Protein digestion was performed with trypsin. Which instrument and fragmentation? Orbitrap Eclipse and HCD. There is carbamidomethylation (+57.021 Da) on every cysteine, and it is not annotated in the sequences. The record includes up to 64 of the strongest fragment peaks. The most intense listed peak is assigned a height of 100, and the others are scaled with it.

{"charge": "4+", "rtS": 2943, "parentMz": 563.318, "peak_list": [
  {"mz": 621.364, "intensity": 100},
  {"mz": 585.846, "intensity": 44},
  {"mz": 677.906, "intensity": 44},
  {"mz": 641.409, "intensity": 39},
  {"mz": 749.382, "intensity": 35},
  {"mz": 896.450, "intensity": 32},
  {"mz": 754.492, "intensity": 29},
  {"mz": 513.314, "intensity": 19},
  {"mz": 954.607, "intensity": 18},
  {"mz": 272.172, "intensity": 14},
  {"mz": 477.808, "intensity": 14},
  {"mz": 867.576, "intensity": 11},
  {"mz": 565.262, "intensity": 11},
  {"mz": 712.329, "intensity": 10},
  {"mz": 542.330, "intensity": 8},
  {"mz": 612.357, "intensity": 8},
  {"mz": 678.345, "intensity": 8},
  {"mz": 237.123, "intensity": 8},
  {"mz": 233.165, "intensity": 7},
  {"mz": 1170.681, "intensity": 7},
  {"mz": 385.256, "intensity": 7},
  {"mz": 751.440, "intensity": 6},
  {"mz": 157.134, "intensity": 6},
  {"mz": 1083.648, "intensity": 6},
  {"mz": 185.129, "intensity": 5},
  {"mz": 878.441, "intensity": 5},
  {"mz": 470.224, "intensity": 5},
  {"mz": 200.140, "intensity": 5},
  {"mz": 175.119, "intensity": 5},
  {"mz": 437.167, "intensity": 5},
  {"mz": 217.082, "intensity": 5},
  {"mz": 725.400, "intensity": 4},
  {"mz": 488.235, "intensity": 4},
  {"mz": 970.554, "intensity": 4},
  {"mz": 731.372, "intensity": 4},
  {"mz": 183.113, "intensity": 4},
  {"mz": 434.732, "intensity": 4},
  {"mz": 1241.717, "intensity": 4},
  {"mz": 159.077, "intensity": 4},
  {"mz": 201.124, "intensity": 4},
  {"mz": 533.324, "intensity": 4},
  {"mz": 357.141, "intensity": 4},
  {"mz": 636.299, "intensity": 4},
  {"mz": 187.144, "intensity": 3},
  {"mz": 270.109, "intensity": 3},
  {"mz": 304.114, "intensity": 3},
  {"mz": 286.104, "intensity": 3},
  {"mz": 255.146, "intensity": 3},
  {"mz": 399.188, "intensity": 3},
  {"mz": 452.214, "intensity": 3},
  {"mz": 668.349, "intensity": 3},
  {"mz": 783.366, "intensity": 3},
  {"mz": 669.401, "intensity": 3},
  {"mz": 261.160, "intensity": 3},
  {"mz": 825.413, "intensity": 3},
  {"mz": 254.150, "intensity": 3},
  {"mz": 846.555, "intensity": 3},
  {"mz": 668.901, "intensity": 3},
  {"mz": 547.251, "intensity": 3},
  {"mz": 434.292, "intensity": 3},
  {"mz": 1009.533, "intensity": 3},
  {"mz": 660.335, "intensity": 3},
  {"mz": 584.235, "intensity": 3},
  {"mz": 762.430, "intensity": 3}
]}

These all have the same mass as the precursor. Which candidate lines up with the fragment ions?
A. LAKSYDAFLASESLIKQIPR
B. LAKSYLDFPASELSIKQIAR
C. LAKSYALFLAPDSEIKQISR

LAKSYDAFLASESLIKQIPR, choice A.

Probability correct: 99%
Peaks accounted for: y11²⁺ at 621.364, y10²⁺ at 585.846, y12²⁺ at 677.906, y5 at 641.409, b7 at 749.382, b8 at 896.450, y6 at 754.492, y4 at 513.314, y8 at 954.607, y2 at 272.172, y8²⁺ at 477.808, y7 at 867.576, y9²⁺ at 542.330, y11-H2O²⁺ at 612.357, b6 at 678.345, int FL-CO at 233.165, y10 at 1170.681, y3 at 385.256, y13²⁺ at 751.440, a2 at 157.134, y9 at 1083.648, b2 at 185.129, b8-H2O at 878.441, int AK at 200.140, y1 at 175.119, int SYDA at 437.167, int SE at 217.082, b7-H2O at 731.372, int SL-H2O at 183.113, y11 at 1241.717, int AS at 159.077, int SL at 201.124, y9-H2O²⁺ at 533.324, int SES at 304.114, int SES-H2O at 286.104, y2-NH3 at 255.146, y12-H2O²⁺+i at 669.401, int FL at 261.160, y12-H2O²⁺ at 668.901, y7²⁺ at 434.292, b9 at 1009.533, b6-H2O at 660.335